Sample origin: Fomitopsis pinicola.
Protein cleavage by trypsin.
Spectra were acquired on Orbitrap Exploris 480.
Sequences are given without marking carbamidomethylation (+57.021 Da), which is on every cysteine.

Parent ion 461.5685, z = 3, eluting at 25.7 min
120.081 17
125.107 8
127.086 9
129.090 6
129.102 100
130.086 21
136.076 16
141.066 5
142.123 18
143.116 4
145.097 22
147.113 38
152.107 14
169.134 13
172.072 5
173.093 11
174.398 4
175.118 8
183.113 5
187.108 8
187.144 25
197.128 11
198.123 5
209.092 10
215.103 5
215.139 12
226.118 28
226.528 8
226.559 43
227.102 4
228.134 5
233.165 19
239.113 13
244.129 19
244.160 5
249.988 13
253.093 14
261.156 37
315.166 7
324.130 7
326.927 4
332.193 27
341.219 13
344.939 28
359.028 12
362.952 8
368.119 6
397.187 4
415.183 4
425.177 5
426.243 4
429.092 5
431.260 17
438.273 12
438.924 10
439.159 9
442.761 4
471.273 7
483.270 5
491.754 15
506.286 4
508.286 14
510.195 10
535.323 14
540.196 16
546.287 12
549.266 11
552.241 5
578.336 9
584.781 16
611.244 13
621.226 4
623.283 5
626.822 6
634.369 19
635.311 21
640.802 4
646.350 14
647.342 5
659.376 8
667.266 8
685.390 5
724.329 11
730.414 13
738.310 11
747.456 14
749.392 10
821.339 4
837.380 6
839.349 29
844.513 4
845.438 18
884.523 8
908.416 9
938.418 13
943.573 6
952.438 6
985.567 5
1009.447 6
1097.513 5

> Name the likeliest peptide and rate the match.
LTADHDALDVANK, probability 99%

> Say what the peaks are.
129.10 y_1-H2O
130.09 y_1-NH3
147.11 y_1
187.14 a_2
197.13 b_2-H2O
215.14 b_2
244.13 y_2-NH3
261.16 y_2
315.17 y_3-NH3
324.13 int. ADH
332.19 y_3
368.12 int. DHD
415.18 int. DALD
425.18 int. TADH
431.26 y_4
439.16 int. ADHD
491.75 y_9²⁺
546.29 y_5
549.27 y_10²⁺
584.78 y_11²⁺
635.31 y_12²⁺
659.38 y_6
724.33 b_7
730.41 y_7
845.44 y_8
952.44 b_9
1097.51 y_10

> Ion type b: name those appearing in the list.
b2, b7 and b9.

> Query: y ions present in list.
y1, y2, y3, y4, y5, y6, y7, y8, y9, y10, y11 and y12.